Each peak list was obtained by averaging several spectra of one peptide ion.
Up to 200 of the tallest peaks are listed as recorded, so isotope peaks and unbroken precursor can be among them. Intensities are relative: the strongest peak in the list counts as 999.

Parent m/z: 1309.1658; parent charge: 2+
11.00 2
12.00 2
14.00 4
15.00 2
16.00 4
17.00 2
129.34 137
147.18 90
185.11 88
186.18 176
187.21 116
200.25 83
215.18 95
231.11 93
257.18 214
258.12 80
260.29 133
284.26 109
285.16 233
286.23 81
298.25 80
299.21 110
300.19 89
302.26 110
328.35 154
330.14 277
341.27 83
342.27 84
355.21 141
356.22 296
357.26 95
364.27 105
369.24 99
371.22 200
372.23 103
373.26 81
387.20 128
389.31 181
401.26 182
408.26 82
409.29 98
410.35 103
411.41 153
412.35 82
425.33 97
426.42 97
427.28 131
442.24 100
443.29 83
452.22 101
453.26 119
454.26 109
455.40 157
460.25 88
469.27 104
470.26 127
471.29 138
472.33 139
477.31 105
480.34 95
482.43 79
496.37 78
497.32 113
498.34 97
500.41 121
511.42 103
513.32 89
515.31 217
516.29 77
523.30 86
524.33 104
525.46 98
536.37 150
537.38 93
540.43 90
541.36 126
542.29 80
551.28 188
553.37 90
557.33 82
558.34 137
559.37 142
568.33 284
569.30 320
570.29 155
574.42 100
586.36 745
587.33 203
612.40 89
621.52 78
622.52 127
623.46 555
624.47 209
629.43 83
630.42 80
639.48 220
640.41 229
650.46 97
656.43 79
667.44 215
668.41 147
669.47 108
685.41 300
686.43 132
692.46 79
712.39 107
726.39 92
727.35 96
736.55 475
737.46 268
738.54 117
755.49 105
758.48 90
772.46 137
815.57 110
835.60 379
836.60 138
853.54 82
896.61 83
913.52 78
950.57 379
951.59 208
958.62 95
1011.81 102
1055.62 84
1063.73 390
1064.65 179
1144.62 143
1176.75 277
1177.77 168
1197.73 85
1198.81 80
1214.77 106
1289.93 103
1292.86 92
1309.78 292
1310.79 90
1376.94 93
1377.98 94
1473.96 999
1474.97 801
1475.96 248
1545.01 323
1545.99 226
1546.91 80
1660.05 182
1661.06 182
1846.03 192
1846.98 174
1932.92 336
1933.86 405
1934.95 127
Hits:
1. DDVGQAVSGEDAPSLLLDVLSFELK (confidence 0.99)
Formula: C115H185N27O42
Monoisotopic mass: 2616.3170 Da
Order taken from the database: G9-E10
Matched peaks: {"147.18": "y1", "231.11": "b2", "260.29": "y2", "302.26": "a3", "330.14": "b3", "369.24": "b4-H2O", "387.20": "b4", "389.31": "y3", "497.32": "b5-H2O", "515.31": "b5", "516.29": "b5 M+1", "536.37": "y4", "558.34": "a6", "568.33": "b6-H2O", "569.30": "b6-NH3", "570.29": "b6-NH3 M+1", "586.36": "b6", "587.33": "b6 M+1", "621.52": "b13^2", "623.46": "y5", "624.47": "y5 M+1", "667.44": "b7-H2O", "685.41": "b7", "686.43": "b7 M+1", "736.55": "y6", "737.46": "y6 M+1", "755.49": "b8-NH3", "772.46": "b8", "835.60": "y7", "836.60": "y7 M+1", "950.57": "y8", "951.59": "y8 M+1", "1055.62": "b11-H2O", "1063.73": "y9", "1064.65": "y9 M+1", "1144.62": "b12", "1176.75": "y10", "1177.77": "y10 M+1", "1289.93": "y11", "1376.94": "y12", "1377.98": "y12 M+1", "1473.96": "y13", "1474.97": "y13 M+1", "1545.01": "y14", "1545.99": "y14 M+1", "1660.05": "y15", "1661.06": "y15 M+1", "1846.03": "y17", "1846.98": "y17 M+1", "1932.92": "y18", "1933.86": "y18 M+1"}

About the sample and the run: Source organism: Zea mays. How were the ions fragmented? By HCD. Fragment tolerance: 0.5 m/z.